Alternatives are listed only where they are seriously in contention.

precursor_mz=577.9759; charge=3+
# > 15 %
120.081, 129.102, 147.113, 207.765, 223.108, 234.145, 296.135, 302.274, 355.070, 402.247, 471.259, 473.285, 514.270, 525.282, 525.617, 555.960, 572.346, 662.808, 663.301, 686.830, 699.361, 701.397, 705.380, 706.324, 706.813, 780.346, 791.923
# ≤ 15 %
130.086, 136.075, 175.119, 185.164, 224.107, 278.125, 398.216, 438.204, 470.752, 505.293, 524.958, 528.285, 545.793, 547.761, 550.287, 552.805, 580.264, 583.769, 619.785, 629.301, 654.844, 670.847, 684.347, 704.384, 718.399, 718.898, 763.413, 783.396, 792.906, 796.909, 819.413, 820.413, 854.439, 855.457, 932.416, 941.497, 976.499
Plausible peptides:
1. SAHKGFKGVDAQ(deam)GTLSK (good)
Elemental formula: C75H122N22O25
Share of listed intensity explained: 29%
Bond coverage: 10 of 16
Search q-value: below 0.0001
From protein: Myelin basic protein (MBP, P02686)
Protein positions: 270-286
Species: Homo sapiens
Precursor neutral mass: 1730.906 Da
Order not fixed by the main ion series: S1-A2, G5-F6, G8-V9, A11-Q12, G13-L15
Fragment annotation: 129.102 y1-H2O, 120.081 immonium F, 147.113 y1, 705.380 y7, 525.617 y15^3 M+1, 234.145 y2, 296.135 b3, 514.270 b10^2, 525.282 y15^3, 820.413 y8, 278.125 b3-H2O, 718.898 y14^2, 684.347 b14-H2O^2, 976.499 y10, 130.086 y1-NH3, 654.844 y13^2, 505.293 y5, 552.805 y11^2, 398.216 b8-H2O^2

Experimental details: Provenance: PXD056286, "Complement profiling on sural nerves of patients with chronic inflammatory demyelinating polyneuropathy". Organism(s): Homo sapiens. Conditions of this sample: material: sural nerve. Proteins were proteolysed with trypsin. Spectra were acquired by HCD fragmentation; the instrument was Q Exactive HF.